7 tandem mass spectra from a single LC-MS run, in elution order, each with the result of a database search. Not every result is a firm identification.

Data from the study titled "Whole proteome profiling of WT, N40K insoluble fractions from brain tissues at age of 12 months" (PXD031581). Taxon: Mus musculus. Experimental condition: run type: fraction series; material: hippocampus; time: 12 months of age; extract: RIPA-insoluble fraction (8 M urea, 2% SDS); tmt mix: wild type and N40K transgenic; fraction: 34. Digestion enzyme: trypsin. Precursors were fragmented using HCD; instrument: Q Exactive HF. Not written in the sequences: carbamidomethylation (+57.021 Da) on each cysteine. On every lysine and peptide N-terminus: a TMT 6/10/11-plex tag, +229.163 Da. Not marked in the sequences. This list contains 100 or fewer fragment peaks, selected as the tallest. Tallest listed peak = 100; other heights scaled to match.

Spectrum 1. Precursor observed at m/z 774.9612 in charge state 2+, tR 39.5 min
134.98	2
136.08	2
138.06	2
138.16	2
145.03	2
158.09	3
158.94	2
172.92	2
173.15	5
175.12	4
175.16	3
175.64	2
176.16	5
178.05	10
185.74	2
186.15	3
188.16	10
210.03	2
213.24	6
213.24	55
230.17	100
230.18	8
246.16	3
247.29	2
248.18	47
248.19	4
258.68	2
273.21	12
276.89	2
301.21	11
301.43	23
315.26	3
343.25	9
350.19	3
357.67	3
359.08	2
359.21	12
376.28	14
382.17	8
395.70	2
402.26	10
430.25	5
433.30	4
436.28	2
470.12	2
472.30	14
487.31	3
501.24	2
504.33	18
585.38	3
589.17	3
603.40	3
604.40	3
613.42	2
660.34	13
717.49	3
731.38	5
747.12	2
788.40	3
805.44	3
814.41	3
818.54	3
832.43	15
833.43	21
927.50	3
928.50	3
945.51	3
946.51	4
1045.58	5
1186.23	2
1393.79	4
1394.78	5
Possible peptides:
- AETEATLVQK with an M+1 precursor: 99%
PTMs: only the fixed ones; Bonds covered: 8 of 9; Organism: Mus musculus; Measured neutral mass: 1547.908 Da (M+1 peak); Residues the ladder does not order: T3-E4
Peak identities: {"y1": 376.28, "y2": 504.33, "y3": 603.40, "b1": 301.21, "b2": 430.25, "b4": 660.34, "b5": 731.38, "b6": 832.43, "b7": 945.51, "y2-NH3": 487.31, "b6-H2O": 814.41, "b7-H2O": 927.50, "a1": 273.21, "a2": 402.26, "tag ion": 230.17, "y3 M+1": 604.40, "b6 M+1": 833.43, "b7-H2O M+1": 928.50, "b7 M+1": 946.51}

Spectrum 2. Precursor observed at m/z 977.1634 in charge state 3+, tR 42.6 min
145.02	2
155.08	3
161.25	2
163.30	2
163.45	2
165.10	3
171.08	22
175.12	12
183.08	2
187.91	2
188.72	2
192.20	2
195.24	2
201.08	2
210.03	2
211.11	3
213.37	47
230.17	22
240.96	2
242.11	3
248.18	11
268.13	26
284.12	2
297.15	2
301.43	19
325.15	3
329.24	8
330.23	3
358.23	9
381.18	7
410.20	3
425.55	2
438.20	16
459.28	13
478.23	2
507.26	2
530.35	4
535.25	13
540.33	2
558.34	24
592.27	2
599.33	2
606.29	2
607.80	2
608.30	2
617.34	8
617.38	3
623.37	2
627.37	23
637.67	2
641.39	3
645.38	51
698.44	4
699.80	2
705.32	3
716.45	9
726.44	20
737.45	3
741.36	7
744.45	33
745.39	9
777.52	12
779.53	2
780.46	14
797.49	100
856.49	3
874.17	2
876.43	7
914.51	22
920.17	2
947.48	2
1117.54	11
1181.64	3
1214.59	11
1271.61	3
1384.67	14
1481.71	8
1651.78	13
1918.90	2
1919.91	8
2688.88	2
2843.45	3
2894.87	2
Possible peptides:
- QTVSVP(ox)GPP(ox)GPP(ox)GPP(ox)GPP(ox)GAMGASAGQVR: 70%
Measured neutral mass: 2928.468 Da
Peak identities: {"y1": 175.12, "y6": 617.34, "y8": 745.39, "y9": 876.43, "y10": 947.48, "y12": 1117.54, "y13": 1214.59, "y13++": 607.80, "y14": 1271.61, "y15": 1384.67, "y16": 1481.71, "y16++": 741.36, "y18": 1651.78, "y21": 1918.90, "b1": 358.23, "b2": 459.28, "b3": 558.34, "b4": 645.38, "b5": 744.45, "b7": 914.51, "b10": 1181.64, "y6-H2O": 599.33, "b3-H2O": 540.33, "b4-H2O": 627.37, "b5-H2O": 726.44, "a1": 330.23, "a3": 530.35, "a4": 617.38, "a5": 716.45, "internal-GP": 155.08, "internal-P(ox)G": 171.08, "internal-PP(ox)": 211.11, "internal-P(ox)GA": 242.11, "internal-P(ox)GP": 268.13, "internal-GPP(ox)G": 325.15, "internal-P(ox)GPP(ox)": 381.18, "internal-P(ox)GPP(ox)G": 438.20, "internal-PP(ox)GPP(ox)": 478.23, "internal-P(ox)GPP(ox)GP": 535.25, "tag ion": 230.17, "y13++ M+1": 608.30}

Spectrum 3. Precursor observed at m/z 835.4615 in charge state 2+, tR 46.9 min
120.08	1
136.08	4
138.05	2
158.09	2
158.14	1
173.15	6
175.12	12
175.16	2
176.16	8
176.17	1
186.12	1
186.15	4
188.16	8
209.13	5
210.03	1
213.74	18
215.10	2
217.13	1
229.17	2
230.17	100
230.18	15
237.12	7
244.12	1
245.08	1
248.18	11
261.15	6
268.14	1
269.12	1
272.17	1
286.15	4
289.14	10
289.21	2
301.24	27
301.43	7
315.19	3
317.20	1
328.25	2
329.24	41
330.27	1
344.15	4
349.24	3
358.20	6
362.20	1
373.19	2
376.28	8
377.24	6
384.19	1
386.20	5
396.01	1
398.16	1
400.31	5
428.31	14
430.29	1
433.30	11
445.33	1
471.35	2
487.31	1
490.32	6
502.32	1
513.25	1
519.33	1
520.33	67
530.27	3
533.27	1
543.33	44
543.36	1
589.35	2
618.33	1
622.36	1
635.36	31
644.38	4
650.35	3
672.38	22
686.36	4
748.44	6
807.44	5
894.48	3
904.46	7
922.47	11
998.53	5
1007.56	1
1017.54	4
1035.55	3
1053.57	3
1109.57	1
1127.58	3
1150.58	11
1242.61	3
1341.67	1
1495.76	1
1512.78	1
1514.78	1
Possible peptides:
- VVDEYSLN(deam)SGK: 99%
PTMs: deamidation on N8; Mass error: +6.5 ppm; Bonds covered: 9 of 10; Organism: Mus musculus; Measured neutral mass: 1668.908 Da; Residues the ladder does not order: Y5-S6
Peak identities: {"y1": 376.28, "y2": 433.30, "y3": 520.33, "y4": 635.36, "y5": 748.44, "y7": 998.53, "y8": 1127.58, "y9": 1242.61, "y10": 1341.67, "b1": 329.24, "b2": 428.31, "b3": 543.33, "b4": 672.38, "b6": 922.47, "b7": 1035.55, "b8": 1150.58, "y3-H2O": 502.32, "y4-NH3": 618.33, "y8-H2O": 1109.57, "b6-H2O": 904.46, "b7-H2O": 1017.54, "a1": 301.24, "a2": 400.31, "a4": 644.38, "a6": 894.48, "a7": 1007.56, "internal-VD": 215.10, "internal-DE": 245.08, "internal-VDE": 344.15, "Imm-Y": 136.08, "tag ion": 230.17}

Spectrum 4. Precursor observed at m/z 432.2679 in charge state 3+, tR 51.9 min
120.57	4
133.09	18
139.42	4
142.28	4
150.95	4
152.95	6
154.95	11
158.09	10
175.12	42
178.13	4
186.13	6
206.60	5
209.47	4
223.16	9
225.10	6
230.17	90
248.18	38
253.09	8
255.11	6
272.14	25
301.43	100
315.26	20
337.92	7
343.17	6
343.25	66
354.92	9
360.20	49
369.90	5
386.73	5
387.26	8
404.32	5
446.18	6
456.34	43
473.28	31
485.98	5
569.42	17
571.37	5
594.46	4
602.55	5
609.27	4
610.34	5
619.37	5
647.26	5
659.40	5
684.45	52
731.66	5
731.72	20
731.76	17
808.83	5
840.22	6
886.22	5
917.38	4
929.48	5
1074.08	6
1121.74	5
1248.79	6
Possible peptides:
- LLLDHLANR with an M+1 precursor: 99%
PTMs: only the fixed ones; Bonds covered: 7 of 8; Organism: Mus musculus; Measured neutral mass: 1293.782 Da (M+1 peak); Residues the ladder does not order: A7-N8
Peak identities: {"y1": 175.12, "y3": 360.20, "y4": 473.28, "y5": 610.34, "b1": 343.25, "b2": 456.34, "b3": 569.42, "b4": 684.45, "y1-NH3": 158.09, "y2-NH3": 272.14, "y3-NH3": 343.17, "a1": 315.26, "internal-DH-CO": 225.10, "internal-DH": 253.09, "tag ion": 230.17}

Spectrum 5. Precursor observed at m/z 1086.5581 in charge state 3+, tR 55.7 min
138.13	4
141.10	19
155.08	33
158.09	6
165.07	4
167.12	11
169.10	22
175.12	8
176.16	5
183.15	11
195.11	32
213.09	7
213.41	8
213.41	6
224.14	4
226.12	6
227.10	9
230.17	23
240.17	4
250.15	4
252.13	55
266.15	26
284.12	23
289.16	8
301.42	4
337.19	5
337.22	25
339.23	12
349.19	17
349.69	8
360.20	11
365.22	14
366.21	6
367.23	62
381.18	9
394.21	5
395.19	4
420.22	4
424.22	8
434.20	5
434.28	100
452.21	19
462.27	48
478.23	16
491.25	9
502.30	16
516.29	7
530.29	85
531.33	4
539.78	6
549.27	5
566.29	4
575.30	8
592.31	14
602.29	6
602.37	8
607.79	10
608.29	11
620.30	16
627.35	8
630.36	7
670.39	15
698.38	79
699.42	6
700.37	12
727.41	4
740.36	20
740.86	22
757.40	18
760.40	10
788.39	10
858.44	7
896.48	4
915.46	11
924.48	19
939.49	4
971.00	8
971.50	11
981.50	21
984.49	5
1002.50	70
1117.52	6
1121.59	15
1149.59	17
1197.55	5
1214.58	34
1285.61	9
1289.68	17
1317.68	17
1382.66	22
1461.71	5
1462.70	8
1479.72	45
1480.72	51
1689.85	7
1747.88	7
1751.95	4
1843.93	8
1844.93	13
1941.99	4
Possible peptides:
- HYPAPEGPAPAPPGPLPPAPN(deam)SGTGPSGVAGGR: 99%
PTMs: deamidation on N21; Mass error: +1.7 ppm; Bonds covered: 25 of 32; Organism: Mus musculus; Measured neutral mass: 3256.652 Da; Residues the ladder does not order: P5-E6, P10-A11, P13-G14, P15-L16, P26-S27, G28-V29
Peak identities: {"y1": 175.12, "y3": 289.16, "y4": 360.20, "y6": 516.29, "y8": 700.37, "y9": 757.40, "y10": 858.44, "y11": 915.46, "y12": 1002.50, "y13": 1117.52, "y14": 1214.58, "y14++": 607.79, "y15": 1285.61, "y16": 1382.66, "y17": 1479.72, "y17++": 740.36, "y19": 1689.85, "y21": 1843.93, "y22++": 971.00, "b1": 367.23, "b2": 530.29, "b3": 627.35, "b4": 698.38, "b4++": 349.69, "b6": 924.48, "b7": 981.50, "b7++": 491.25, "b8++": 539.78, "b9": 1149.59, "b9++": 575.30, "b11": 1317.68, "y1-NH3": 158.09, "y12-H2O": 984.49, "y14-NH3": 1197.55, "y17-H2O": 1461.71, "y17-NH3": 1462.70, "y18-NH3++": 788.39, "b9-H2O++": 566.29, "a1": 339.23, "a2": 502.30, "a4": 670.39, "a6": 896.48, "a9": 1121.59, "a11": 1289.68, "internal-PA-CO": 141.10, "internal-GP": 155.08, "internal-PP-CO": 167.12, "internal-PA": 169.10, "internal-PP": 195.11, "internal-PN(deam)": 213.09, "internal-GPA": 226.12, "internal-PE": 227.10, "internal-PPG": 252.13, "internal-PAP": 266.15, "internal-PEG": 284.12, "internal-PAPA": 337.19, "internal-PPGP": 349.19, "internal-PGPL": 365.22, "internal-PEGP": 381.18, "internal-PAPE": 395.19, "internal-PAPPG": 420.22, "internal-PAPEG": 452.21, "internal-PPGPL": 462.27, "internal-PPAPN(deam)": 478.23, "internal-PAPEGP": 549.27, "tag ion": 230.17, "y14++ M+1": 608.29, "y17++ M+1": 740.86, "y22++ M+1": 971.50, "y17 M+1": 1480.72, "y21 M+1": 1844.93}

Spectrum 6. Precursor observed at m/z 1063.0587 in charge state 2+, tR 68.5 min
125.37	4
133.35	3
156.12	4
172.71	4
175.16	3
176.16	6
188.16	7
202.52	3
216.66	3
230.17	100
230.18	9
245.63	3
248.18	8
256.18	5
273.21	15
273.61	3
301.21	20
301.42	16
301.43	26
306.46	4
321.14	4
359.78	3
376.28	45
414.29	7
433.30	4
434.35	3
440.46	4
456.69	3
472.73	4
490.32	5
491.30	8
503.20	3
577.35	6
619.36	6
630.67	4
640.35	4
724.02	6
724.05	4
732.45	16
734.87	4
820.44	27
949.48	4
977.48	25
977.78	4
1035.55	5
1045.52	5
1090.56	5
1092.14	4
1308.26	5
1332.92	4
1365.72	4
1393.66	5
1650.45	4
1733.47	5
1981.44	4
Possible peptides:
- ALSD(-h2o)SYELSTDLQDK: 45%
- ALSDS(-h2o)YELSTDLQDK: 20%
- ALS(-h2o)DSYELSTDLQDK: 15%
- ALSDSYE(-h2o)LSTDLQDK: 10%
Organism: Mus musculus; Measured neutral mass: 2124.103 Da
Peak identities (best match): {"y1": 376.28, "y2": 491.30, "y3": 619.36, "y4": 732.45, "y7": 1035.55, "b1": 301.21, "b2": 414.29, "b7": 977.48, "b8": 1090.56, "b11": 1393.66, "a1": 273.21, "a7": 949.48, "tag ion": 230.17}

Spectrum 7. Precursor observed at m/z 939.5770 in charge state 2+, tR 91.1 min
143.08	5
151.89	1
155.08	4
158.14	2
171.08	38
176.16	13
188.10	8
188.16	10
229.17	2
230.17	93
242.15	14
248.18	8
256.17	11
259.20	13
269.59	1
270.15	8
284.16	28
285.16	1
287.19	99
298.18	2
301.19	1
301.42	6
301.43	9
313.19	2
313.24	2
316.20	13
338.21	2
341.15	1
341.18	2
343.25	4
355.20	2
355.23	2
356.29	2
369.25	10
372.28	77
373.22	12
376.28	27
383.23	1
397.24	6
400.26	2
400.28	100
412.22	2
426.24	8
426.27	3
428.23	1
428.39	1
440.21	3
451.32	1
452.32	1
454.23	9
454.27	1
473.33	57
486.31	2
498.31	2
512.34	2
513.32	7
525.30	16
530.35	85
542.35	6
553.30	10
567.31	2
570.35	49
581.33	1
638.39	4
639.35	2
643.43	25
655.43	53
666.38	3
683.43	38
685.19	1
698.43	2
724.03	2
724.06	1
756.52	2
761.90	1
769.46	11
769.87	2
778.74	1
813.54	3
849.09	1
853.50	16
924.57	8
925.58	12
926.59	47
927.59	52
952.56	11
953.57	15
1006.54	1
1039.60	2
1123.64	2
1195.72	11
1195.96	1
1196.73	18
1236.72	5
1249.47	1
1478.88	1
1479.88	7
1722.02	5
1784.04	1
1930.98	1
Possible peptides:
- GLP(ox)GLP(ox)GVP(ox)GLLGPK: 75%
Measured neutral mass: 1877.139 Da
Peak identities: {"y1": 376.28, "y2": 473.33, "y3": 530.35, "y4": 643.43, "y5": 756.52, "y6": 813.54, "y7": 926.59, "y10": 1195.72, "y13": 1478.88, "b1": 287.19, "b2": 400.28, "b3": 513.32, "b4": 570.35, "b5": 683.43, "b7": 853.50, "b8": 952.56, "y3-H2O": 512.34, "a1": 259.20, "a2": 372.28, "a4": 542.35, "a5": 655.43, "a8": 924.57, "internal-P(ox)G-CO": 143.08, "internal-GP": 155.08, "internal-P(ox)G": 171.08, "internal-P(ox)GV": 270.15, "internal-LP(ox)G": 284.16, "internal-GLP(ox)G": 341.18, "internal-LP(ox)GV": 383.23, "internal-LP(ox)GL": 397.24, "internal-P(ox)GVP(ox)G": 440.21, "internal-P(ox)GLP(ox)G": 454.23, "internal-P(ox)GLLG": 454.27, "internal-P(ox)GLP(ox)GV": 553.30, "tag ion": 230.17, "y7 M+1": 927.59}